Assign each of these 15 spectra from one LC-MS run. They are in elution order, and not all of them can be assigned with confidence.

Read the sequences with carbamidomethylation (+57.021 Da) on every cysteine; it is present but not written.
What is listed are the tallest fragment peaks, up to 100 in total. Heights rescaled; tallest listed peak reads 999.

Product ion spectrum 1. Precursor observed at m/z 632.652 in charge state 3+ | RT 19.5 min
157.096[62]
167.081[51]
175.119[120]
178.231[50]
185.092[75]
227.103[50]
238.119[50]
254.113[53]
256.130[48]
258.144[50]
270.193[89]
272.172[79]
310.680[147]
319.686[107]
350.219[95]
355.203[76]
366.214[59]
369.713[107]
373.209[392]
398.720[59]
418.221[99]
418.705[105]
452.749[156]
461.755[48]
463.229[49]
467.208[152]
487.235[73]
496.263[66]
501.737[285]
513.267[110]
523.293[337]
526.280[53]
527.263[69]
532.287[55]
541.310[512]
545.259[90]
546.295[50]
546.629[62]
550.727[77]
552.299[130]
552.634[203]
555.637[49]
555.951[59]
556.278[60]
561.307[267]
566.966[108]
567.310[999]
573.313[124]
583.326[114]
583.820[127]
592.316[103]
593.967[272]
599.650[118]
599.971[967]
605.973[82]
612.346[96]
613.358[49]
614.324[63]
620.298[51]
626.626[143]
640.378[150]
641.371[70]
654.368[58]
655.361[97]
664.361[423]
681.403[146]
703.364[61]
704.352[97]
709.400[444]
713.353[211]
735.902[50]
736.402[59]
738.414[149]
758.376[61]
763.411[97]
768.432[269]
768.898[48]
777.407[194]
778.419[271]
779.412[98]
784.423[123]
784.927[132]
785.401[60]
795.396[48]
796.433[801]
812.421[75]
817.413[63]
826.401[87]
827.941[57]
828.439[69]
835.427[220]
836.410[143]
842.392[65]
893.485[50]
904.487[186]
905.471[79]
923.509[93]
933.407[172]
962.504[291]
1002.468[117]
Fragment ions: 175.119 (y1 +R), 272.172 (y2 +P), 612.346 (y5 +PRS), 709.400 (y6 +P), 355.203 (y6^2+), 796.433 (y7 +S), 398.720 (y7^2+), 527.263 (y9^2+ +QE), 592.316 (b5), 842.392 (b7 +SY), 778.419 (y7-18), 779.412 (y7-17), 626.626 (parent-17^3+)
Interpretation: TVFPFSYQESPPRSPR with an M+1 precursor, probability 35%

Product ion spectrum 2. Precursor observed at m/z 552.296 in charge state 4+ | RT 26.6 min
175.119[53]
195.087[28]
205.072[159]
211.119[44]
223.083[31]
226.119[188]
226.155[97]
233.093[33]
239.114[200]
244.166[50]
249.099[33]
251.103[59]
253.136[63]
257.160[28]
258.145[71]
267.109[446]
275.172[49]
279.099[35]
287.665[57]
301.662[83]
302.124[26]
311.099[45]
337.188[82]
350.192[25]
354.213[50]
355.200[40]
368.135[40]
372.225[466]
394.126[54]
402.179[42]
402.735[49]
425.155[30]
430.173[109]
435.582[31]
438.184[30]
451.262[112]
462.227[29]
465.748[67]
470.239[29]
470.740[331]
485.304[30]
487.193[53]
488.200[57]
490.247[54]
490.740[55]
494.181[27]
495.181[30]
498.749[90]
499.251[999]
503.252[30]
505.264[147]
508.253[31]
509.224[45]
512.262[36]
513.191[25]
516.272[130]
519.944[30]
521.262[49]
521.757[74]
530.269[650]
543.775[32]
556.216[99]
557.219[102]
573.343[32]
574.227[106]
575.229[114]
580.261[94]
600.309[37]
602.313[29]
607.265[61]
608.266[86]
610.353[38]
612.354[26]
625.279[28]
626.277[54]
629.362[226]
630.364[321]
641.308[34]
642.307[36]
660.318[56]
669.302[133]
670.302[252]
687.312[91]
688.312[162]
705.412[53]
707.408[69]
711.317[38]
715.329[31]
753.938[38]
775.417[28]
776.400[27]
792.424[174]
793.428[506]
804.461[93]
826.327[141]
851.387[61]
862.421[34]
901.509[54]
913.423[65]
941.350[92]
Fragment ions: 244.166 (y2 +PK), 610.353 (y6), 707.408 (y7 +P), 354.213 (y7^2+), 804.461 (y8 +P), 402.735 (y8^2+), 901.509 (y9 +P), 451.262 (y9^2+), 705.412 (y14^2+), 753.938 (y15^2+ +P), 302.124 (b5^2+), 226.155 (y2-18), 211.119 (b2-17), 505.264 (b5-98), 253.136 (b5-98^2+), 602.313 (b6-98), 301.662 (b6-98^2+), 350.192 (b7-98^2+)
Interpretation: RAHGT(+79.97)PPPVSPKPPPPPTAPK, probability 85%
Elemental formula: C98H157N28O28P | Monoisotopic mass: 2205.1460 Da

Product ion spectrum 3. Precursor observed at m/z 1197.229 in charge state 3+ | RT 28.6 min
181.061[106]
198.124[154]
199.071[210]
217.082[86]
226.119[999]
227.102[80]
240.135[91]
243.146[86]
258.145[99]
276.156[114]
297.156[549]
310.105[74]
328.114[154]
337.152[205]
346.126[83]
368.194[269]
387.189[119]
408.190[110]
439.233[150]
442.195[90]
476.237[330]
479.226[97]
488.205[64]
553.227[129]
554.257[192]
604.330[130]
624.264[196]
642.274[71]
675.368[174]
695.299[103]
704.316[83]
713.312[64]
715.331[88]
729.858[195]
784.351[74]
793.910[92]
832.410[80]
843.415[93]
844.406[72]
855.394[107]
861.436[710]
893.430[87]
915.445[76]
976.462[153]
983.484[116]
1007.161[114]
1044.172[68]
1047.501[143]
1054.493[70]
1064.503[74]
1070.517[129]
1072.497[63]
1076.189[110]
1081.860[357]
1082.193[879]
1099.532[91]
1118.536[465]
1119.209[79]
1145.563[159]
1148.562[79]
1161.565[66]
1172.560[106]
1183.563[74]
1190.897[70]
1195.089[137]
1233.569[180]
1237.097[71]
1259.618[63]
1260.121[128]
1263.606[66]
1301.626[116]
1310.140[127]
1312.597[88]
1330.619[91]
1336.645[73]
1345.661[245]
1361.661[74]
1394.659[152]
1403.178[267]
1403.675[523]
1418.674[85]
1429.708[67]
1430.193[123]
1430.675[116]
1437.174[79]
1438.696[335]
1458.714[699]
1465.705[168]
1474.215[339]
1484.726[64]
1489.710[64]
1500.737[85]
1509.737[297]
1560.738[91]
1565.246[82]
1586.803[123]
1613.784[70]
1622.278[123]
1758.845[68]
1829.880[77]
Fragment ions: 1072.497 (y18^2+), 1330.619 (y23^2+), 1500.737 (y26^2+ +LRA), 1336.645 (b24^2+), 1586.803 (y14-98), 793.910 (y14-98^2+), 1489.710 (b27-17^2+), 1190.897 (parent-18^3+)
Interpretation: EWGESLRAM(+15.99)PSGKSWSVNLDQLLAS(+79.97)VGYQQR with an M+1 precursor, probability 10%; else YFTICGLQEGY(+79.97)EPFAVNTNRDITMWLSKR, probability 5%; else EWGESLRAM(+15.99)PSGKSWSVN(+0.98)LDQLLASVGY(+79.97)QQR, probability 5%; else EWGESLRAM(+15.99)PSGKSWSVNLDQLLASVGY(+79.97)QQR with an M+1 precursor, probability 5%

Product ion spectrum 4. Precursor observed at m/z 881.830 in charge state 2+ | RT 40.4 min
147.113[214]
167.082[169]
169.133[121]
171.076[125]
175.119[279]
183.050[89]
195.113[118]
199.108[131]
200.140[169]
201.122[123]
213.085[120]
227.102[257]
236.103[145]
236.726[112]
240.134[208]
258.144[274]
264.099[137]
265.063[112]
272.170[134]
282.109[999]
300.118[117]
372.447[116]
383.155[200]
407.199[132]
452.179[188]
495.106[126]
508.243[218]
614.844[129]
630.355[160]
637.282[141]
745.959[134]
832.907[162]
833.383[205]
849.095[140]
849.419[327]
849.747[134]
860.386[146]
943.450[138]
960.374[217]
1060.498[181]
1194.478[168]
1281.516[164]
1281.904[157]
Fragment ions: 147.113 (y1 +K), 407.199 (y3 +ME), 508.243 (y4 +T), 637.282 (y5 +E), 960.374 (y7 +CY), 1194.478 (y9 +AY), 1281.516 (y10 +S), 265.063 (b2 +S(+79.97)P), 258.144 (y2-18), 167.082 (b2-98), 282.109 (b3-98), 383.155 (b4-98)
Interpretation: S(+79.97)PDTSAYCYETMEK with an M+1 precursor, probability 90%
Elemental formula: C70H105N16O31PS2 | Monoisotopic mass: 1760.6311 Da

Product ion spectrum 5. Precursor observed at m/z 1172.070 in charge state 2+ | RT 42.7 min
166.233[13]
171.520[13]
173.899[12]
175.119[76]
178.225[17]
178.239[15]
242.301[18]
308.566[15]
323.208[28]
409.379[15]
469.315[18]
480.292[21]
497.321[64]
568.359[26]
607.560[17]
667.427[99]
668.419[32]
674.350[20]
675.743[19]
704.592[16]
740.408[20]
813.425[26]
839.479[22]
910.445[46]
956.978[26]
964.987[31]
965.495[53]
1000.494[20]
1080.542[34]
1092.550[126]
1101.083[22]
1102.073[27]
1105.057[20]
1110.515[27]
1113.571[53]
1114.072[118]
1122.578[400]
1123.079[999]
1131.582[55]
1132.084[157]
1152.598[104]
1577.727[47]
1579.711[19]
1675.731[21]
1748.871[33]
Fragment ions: 175.119 (y1 +R), 497.321 (y4 +PPK), 568.359 (y5 +A), 667.427 (y6 +V), 839.479 (y8 +GD), 1152.598 (y11 +PSE), 910.445 (b8), 1675.731 (b15), 480.292 (y4-17), 964.987 (y18-98^2+), 1092.550 (b10-98), 1577.727 (b15-98), 1122.578 (parent-98^2+), 323.208 (int(PPK)), 965.495 (y18-98^2+ isotope), 1123.079 (parent-98^2+ isotope)
Interpretation: IMAPPERDLS(+79.97)PSEGDVAPPKR with an M+1 precursor, probability 90%
Elemental formula: C97H161N28O35PS | Monoisotopic mass: 2341.1137 Da

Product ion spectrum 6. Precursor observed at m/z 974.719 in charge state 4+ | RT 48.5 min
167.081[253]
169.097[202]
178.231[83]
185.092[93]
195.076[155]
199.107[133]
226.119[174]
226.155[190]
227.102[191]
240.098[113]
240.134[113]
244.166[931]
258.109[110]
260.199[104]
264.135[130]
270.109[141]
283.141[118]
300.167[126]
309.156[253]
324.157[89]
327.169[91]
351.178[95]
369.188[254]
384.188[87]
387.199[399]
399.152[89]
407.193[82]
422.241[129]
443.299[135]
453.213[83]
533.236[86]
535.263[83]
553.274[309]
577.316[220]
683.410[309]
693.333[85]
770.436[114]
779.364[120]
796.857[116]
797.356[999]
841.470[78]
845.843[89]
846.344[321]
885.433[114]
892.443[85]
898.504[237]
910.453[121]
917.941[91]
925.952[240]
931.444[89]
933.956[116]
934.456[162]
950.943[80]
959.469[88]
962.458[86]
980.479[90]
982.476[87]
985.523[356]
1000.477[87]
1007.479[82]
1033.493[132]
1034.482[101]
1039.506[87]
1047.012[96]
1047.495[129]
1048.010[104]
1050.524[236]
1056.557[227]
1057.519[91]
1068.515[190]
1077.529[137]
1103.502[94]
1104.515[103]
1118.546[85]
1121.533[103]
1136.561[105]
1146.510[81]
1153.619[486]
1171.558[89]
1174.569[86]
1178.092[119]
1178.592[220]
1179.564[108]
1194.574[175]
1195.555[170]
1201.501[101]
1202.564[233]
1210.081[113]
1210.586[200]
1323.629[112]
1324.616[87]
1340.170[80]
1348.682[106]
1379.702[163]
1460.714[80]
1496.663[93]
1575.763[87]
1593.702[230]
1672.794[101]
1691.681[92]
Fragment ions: 244.166 (y2 +PK), 683.410 (y7), 770.436 (y8 +S), 841.470 (y9 +A), 898.504 (y10 +G), 985.523 (y11 +S), 1056.557 (y12 +A), 1153.619 (y13 +P), 577.316 (y13^2+), 1379.702 (y15 +PE), 1178.092 (y23^2+), 300.167 (b3 +GNK), 387.199 (b4 +S), 1034.482 (b11), 1121.533 (b12 +S), 1068.515 (b21^2+), 1194.574 (b23^2+ +N(+0.98)H), 226.155 (y2-18), 283.141 (b3-17), 369.188 (b4-18), 553.274 (b6-18), 959.469 (b10-18), 1103.502 (b12-18), 1104.515 (b12-17), 1210.081 (b24-98^2+), 226.119 (int(PGA)), 240.134 (int(PAA)), 270.109 (int(PDG)), 324.157 (int(PEP)), 327.169 (int(SPAA)), 384.188 (int(PASGA)), 407.193 (int(PPPD)), 1178.592 (y23^2+ isotope), 1210.586 (b24-98^2+ isotope)
Interpretation: GNKSPSPPPDGSPAAT(+79.97)PEIRVN(+0.98)HEPEPASGASPGATIPK, probability 85%
Elemental formula: C164H260N47O61P | Monoisotopic mass: 3894.8425 Da

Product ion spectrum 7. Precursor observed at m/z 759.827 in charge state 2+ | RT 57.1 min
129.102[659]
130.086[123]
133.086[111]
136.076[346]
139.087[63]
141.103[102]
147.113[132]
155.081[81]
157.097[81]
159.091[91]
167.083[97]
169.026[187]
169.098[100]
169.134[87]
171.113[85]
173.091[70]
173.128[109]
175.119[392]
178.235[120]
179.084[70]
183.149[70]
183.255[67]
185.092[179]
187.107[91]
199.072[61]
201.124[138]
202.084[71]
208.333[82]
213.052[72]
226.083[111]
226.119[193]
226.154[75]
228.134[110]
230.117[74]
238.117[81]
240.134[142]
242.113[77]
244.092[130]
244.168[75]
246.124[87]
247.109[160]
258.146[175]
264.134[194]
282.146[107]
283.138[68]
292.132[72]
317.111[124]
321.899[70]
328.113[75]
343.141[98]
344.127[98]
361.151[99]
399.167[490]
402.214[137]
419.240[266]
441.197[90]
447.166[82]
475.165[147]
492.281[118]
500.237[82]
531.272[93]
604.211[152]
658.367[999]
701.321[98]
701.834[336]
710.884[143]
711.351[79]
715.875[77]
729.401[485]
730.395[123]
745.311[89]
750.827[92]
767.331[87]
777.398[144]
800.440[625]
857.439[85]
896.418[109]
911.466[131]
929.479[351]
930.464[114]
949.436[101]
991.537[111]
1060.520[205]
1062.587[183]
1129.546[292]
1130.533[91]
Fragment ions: 175.119 (y1 +R), 419.240 (y3 +PF), 658.367 (y6 +PAA), 729.401 (y7 +A), 800.440 (y8 +A), 929.479 (y9 +E), 1060.520 (y10 +M), 292.132 (b2 +QY), 402.214 (y3-17), 911.466 (y9-18), 1129.546 (y11-98), 361.151 (b3-98), 264.134 (a2), 750.827 (parent-18^2+), 240.134 (int(AAP)), 136.076 (Y immonium)
Interpretation: QYS(+79.97)MEAAPAAPFR, probability 99%
Elemental formula: C64H96N17O22PS | Monoisotopic mass: 1517.6374 Da

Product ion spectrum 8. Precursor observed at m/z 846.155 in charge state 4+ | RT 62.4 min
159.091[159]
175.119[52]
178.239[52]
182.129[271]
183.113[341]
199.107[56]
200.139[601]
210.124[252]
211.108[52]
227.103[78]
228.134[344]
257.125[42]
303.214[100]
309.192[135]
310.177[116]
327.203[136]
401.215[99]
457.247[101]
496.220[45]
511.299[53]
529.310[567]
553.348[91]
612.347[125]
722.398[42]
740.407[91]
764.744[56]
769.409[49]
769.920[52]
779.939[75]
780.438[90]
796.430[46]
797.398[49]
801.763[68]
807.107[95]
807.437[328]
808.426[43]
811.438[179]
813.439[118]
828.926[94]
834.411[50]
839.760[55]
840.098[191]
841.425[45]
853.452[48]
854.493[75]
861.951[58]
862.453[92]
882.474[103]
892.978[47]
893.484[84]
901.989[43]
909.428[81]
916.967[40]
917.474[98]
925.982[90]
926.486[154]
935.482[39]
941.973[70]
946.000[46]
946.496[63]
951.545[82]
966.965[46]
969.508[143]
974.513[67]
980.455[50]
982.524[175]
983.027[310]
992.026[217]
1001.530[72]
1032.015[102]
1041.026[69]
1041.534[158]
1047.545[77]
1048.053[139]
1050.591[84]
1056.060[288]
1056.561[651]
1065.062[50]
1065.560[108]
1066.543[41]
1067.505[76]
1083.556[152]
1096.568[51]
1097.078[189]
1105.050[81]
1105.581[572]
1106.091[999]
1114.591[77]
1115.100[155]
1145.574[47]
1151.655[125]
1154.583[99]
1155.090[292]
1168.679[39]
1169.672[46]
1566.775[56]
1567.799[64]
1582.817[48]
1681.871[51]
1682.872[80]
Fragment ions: none
Interpretation: no peptide assigned

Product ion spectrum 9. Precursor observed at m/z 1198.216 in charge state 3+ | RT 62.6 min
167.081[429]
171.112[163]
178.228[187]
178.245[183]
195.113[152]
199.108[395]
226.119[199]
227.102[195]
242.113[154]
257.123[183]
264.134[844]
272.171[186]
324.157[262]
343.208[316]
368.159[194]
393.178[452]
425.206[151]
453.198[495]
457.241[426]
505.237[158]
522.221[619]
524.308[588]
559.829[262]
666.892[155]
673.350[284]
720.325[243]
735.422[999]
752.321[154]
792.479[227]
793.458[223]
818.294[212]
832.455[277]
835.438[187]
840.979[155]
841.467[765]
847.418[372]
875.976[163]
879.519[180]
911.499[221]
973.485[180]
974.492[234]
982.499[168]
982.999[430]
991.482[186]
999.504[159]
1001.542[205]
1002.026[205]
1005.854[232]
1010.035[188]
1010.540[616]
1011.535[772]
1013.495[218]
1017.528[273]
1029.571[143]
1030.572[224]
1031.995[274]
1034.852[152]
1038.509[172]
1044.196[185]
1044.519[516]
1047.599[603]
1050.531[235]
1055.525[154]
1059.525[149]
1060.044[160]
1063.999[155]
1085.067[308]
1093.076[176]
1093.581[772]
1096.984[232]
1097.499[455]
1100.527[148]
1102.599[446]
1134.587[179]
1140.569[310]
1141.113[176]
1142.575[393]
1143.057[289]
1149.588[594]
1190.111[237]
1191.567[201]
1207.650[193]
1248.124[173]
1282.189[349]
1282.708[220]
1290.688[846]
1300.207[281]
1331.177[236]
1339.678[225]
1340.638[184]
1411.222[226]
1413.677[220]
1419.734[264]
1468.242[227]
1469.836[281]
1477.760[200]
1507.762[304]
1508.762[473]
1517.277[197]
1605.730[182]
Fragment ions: 272.171 (y2 +PR), 792.479 (y7), 879.519 (y8 +S), 1047.599 (y10 +PA), 524.308 (y10^2+), 559.829 (y11^2+ +A), 666.892 (y13^2+ +TL), 1469.836 (y14 +H), 735.422 (y14^2+), 840.979 (y16^2+ +PN), 199.108 (b2 +TP), 818.294 (b7), 1030.572 (y10-17), 832.455 (y16-17^2+), 1010.035 (y20-98^2+), 1050.531 (y20-17^2+), 1142.575 (y22-17^2+), 1468.242 (y28-98^2+), 1605.730 (y30-17^2+), 720.325 (b7-98), 171.112 (a2), 324.157 (int(PPE)), 453.198 (int(PPEE))
Interpretation: TPS(+79.97)PPEEPS(+79.97)PLPSPTAS(+79.97)PNHTLAPASPAPVRPR, probability 25%; else TPS(+79.97)PPEEPSPLPS(+79.97)PTAS(+79.97)PNHTLAPASPAPVRPR, probability 25%; else TPS(+79.97)PPEEPS(+79.97)PLPS(+79.97)PTASPNHTLAPASPAPVRPR, probability 10%; else TPS(+79.97)PPEEPSPLPS(+79.97)PT(+79.97)ASPNHTLAPASPAPVRPR, probability 5%
These differ only in where the modification sits.

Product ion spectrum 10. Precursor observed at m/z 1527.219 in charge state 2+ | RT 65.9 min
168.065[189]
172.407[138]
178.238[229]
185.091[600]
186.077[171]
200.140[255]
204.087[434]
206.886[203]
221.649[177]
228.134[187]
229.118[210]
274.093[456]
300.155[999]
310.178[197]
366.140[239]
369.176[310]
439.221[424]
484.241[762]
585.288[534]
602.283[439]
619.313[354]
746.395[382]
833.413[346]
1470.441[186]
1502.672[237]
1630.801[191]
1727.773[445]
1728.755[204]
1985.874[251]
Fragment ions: 300.155 (y3 +PSP), 484.241 (y5 +PS), 585.288 (y6 +T), 1502.672 (y14), 1727.773 (y17 +PGA), 228.134 (b2 +QV), 619.313 (b5 +VEY), 185.091 (y2-18), 369.176 (y4-18), 310.178 (b3-17), 439.221 (b4-17), 602.283 (b5-17), 200.140 (a2), 229.118 (int(VE))
Interpretation: QVVEYYASQGISPGAPRPST(+79.97)PAMTPSPSP with an M+1 precursor, probability 65%; else QVVEYYASQGISPGAPRPS(+79.97)TPAMTPSPSP with an M+1 precursor, probability 20%
These differ only in where the modification sits.

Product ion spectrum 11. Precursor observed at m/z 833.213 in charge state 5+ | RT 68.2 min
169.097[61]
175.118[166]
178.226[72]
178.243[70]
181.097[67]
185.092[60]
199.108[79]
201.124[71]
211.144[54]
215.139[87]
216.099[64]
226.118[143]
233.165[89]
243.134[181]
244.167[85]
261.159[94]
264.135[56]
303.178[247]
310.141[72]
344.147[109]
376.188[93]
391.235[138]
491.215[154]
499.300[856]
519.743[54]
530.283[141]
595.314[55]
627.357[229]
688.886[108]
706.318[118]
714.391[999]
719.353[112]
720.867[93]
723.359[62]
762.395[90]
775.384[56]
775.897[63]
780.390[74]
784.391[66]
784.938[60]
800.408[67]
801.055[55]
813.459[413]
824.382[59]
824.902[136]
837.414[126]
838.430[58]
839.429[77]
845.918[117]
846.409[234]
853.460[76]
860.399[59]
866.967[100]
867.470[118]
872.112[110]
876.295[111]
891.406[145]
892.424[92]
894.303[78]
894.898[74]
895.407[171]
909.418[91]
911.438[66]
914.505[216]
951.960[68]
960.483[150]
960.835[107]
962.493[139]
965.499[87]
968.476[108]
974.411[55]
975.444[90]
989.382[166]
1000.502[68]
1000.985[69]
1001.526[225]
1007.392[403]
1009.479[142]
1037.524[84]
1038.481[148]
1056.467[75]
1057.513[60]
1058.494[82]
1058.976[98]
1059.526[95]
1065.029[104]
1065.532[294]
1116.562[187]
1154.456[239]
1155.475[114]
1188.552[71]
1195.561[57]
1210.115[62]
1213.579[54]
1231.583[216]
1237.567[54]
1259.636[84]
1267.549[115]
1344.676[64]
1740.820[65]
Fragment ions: 175.118 (y1 +R), 303.178 (y2 +Q), 968.476 (y9), 719.353 (y13^2+), 894.898 (y16^2+ +PSS(+79.97)), 243.134 (b2 +LE), 595.314 (b6), 1038.481 (y10-17), 519.743 (y10-17^2+), 845.918 (y16-98^2+), 1009.479 (y19-98^2+), 215.139 (a2), 895.407 (y16^2+ isotope)
Interpretation: LEAPPSPSLGSGLGSKPLPPYPTEPSS(+79.97)PERSPPSPATDQR with an M+1 precursor, probability 40%; else LEAPPSPSLGSGLGSKPLPPYPTEPS(+79.97)SPERSPPSPATDQR with an M+1 precursor, probability 15%
These differ only in where the modification sits.

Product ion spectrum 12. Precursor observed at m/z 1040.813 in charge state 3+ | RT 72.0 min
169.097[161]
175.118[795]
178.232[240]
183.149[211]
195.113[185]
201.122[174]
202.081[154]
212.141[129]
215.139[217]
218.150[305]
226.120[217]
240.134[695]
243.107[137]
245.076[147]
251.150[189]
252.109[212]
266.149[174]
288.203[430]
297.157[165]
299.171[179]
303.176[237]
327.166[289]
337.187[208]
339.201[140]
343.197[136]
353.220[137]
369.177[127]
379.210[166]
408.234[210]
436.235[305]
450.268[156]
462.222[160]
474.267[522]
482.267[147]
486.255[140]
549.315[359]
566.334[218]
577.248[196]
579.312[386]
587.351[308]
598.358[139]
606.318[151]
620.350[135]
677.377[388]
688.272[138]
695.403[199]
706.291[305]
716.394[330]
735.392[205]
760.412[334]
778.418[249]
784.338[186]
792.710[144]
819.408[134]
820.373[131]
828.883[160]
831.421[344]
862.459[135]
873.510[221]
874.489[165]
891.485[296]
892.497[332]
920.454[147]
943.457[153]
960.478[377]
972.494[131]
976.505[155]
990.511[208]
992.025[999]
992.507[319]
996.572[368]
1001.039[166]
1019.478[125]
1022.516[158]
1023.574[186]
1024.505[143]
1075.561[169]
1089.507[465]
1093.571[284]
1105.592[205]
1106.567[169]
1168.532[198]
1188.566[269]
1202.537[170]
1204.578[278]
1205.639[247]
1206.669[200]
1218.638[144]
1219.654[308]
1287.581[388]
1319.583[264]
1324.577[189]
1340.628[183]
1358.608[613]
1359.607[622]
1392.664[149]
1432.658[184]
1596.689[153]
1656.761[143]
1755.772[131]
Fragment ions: 175.118 (y1 +R), 288.203 (y2 +L), 474.267 (y4 +GE), 587.351 (y5 +L), 716.394 (y6 +E), 831.421 (y7 +D), 1089.507 (y9 +EE), 299.171 (b3 +AVQ), 436.235 (b4 +H), 549.315 (b5 +L), 677.377 (b6 +Q), 778.418 (b7 +T), 1287.581 (y11-98), 1358.608 (y12-98), 760.412 (b7-18), 874.489 (b8-17), 1075.561 (b10-17), 408.234 (a4), 343.197 (int(LQT)), 379.210 (int(QHL)), 1359.607 (y12-98 isotope)
Interpretation: AVQHLQTISNLSENQAS(+79.97)EEEDELGELR with an M+1 precursor, probability 95%
Elemental formula: C125H204N37O54P | Monoisotopic mass: 3118.4092 Da

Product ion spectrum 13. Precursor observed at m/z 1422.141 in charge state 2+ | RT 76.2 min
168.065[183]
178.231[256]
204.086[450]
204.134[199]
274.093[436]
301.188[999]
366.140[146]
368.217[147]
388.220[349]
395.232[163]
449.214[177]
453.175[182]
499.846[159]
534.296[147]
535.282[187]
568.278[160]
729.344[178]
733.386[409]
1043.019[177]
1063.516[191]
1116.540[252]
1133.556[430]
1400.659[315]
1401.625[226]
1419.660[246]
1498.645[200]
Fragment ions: 204.134 (y2 +GK), 301.188 (y3 +P), 388.220 (y4 +S), 535.282 (y5 +F), 733.386 (y7 +PT), 1133.556 (y11), 1498.645 (y14 +PST(+79.97)), 1116.540 (y11-17), 1400.659 (y14-98), 453.175 (b4-18)
Interpretation: GYSYFTGSSPPLSPST(+79.97)PSESPTFSPGK with an M+1 precursor, probability 60%; else GYSYFTGSSPPLSPS(+79.97)TPSESPTFSPGK with an M+1 precursor, probability 20%; else GYSYFTGSSPPLSPSTPSES(+79.97)PTFSPGK with an M+1 precursor, probability 5%
These differ only in where the modification sits.

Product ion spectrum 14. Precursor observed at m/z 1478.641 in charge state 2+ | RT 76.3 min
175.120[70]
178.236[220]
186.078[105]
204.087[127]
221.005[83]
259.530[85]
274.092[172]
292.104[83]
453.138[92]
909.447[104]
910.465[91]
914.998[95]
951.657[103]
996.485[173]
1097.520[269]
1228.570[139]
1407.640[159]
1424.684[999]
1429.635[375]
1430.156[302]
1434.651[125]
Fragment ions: 175.120 (y1 +R), 909.447 (y8), 996.485 (y9 +S), 1097.520 (y10 +T), 1228.570 (y11 +M), 1424.684 (y13 +PV), 1407.640 (y13-17)
Interpretation: AIQAGYS(+79.97)QDDECIPVMTSSNMTSTIR with an M+1 precursor, probability 45%; else AIQAGY(+79.97)SQDDECIPVMTSSNMTSTIR with an M+1 precursor, probability 15%
These differ only in where the modification sits.

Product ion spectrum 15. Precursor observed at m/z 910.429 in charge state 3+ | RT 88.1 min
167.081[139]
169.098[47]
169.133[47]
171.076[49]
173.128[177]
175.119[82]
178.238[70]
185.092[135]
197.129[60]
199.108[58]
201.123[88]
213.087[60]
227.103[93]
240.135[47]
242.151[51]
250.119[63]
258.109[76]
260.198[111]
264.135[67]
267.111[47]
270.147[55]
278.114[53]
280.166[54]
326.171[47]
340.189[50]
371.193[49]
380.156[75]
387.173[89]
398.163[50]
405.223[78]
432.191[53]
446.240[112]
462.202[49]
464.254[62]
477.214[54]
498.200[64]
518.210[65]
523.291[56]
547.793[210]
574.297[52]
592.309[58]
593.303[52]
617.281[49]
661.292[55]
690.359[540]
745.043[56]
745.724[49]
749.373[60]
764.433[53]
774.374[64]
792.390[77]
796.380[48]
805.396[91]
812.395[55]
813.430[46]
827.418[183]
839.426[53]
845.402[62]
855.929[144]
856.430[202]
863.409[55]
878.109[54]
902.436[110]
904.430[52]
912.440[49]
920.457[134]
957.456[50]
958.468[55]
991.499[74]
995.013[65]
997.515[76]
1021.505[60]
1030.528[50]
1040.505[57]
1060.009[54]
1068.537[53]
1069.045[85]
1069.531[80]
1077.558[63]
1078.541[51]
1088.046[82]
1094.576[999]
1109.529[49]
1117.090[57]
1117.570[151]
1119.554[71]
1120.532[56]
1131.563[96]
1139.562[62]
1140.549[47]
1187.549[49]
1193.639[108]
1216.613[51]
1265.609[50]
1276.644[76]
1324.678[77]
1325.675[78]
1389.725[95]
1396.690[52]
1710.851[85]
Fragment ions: 175.119 (y1 +R), 446.240 (y4 +PSS), 593.303 (y5 +F), 690.359 (y6 +P), 827.418 (y7 +H), 997.515 (y9 +GL), 1094.576 (y10 +P), 547.793 (y10^2+), 1193.639 (y11 +V), 1324.678 (y12 +M), 1710.851 (y16), 855.929 (y16^2+), 1068.537 (y20^2+), 1077.558 (y10-17), 398.163 (b4-98), 792.390 (b8-98), 920.457 (b9-98), 904.430 (parent-17^3+), 387.173 (int(PSMA)), 405.223 (int(PGLH)), 518.210 (int(PSMAM)), 523.291 (int(PPSLQ)), 617.281 (int(PSMAMV)), 856.430 (y16^2+ isotope), 1069.045 (y20^2+ isotope), 1325.675 (y12 isotope)
Interpretation: EAQS(+79.97)PPSLQPSMAMVPGLHPFPSSR with an M+1 precursor, probability 95%
Elemental formula: C116H183N32O38PS2 | Monoisotopic mass: 2727.2550 Da

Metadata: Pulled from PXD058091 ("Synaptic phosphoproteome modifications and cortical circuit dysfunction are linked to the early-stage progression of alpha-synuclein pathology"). The sample is from Mus musculus. The sample: strain: C57; material: sensorimotor cortex homogenate; treatment: monomeric alpha-synuclein (control); time: 3 months post-injection; extract: phosphopeptide enrichment (PolyMAC). Digestion enzyme: trypsin. The fragmentation method was HCD, and the measurements were made on Orbitrap Fusion Lumos.